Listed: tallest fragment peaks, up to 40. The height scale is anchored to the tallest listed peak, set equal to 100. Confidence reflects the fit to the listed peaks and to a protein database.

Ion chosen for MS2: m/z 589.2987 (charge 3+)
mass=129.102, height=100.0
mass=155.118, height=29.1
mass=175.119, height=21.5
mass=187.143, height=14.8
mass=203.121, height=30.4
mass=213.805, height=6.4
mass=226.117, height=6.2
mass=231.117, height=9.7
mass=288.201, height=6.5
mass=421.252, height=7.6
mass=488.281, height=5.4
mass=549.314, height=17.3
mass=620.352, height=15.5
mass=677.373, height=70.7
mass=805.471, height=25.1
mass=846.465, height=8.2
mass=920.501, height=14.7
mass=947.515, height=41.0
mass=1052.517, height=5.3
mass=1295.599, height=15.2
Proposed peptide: KTLQDEMDKGAQVFR - good, 90%
PTMs: none
Theoretical neutral mass: 1764.8829 Da
Error: -4.9 ppm
Matched intensity: 42%
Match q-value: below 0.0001
Annotated peaks: 175.119 y1, 421.252 y3, 549.314 y4, 620.352 y5, 677.373 y6, 805.471 y7, 920.501 y8, 1295.599 y11

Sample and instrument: The specimen is from Microbacterium sp. Digestion of the proteins employed trypsin. Mass spectrometer used: Q Exactive HF.